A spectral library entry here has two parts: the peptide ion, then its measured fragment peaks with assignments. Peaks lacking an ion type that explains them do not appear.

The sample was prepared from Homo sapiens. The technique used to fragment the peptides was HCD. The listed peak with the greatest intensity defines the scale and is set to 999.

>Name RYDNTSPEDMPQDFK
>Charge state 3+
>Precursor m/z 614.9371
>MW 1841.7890
m/e	RA	ion
101.071	168	Imm-Q
102.055	174	Imm-E
120.081	728	Imm-F
129.102	528	y1-H2O
130.086	476	y1-NH3
136.076	379	Imm-Y
147.113	597	y1
294.180	363	y2
316.643	259	b5-H2O²⁺
341.145	367	internal PQD
342.128	557	internal PED
360.159	169	b6-H2O²⁺
435.197	357	b3
549.242	295	b4
553.743	480	y9²⁺
622.294	169	a5
632.279	466	b5-H2O
634.320	999	y5
650.288	532	b5
709.325	320	a6
719.308	274	b6-H2O
737.321	974	b6
765.363	347	y6
880.389	415	y7
1009.424	221	y8
1078.441	214	b9
1106.485	419	y9
END
Match confidence: 0.99

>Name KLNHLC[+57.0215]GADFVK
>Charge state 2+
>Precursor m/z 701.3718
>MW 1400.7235
m/e	RA	ion
110.072	138	Imm-H
120.081	454	Imm-F
129.102	983	y1-H2O
130.086	531	y1-NH3
147.113	999	y1
224.176	84	b2-H2O
246.181	427	y2
339.205	83	b3-NH3
356.227	97	b3
365.194	80	internal LNH
393.249	437	y3
404.124	81	internal C[+57.0215]GAD
465.295	61	a4
493.288	90	b4
505.247	661	b9²⁺
523.761	97	y9²⁺
578.783	405	b10²⁺
580.781	387	y10²⁺
606.369	217	b5
628.812	88	y11-NH3²⁺
636.330	102	y6
637.320	329	y11²⁺
692.861	448	precursor-NH3²⁺
796.362	319	y7
909.448	218	y8
1009.485	533	b9
1046.500	329	y9
1128.553	83	a10
1139.526	87	b10-NH3
1156.551	364	b10
1160.554	200	y10
1255.617	374	b11
END
Match confidence: 0.99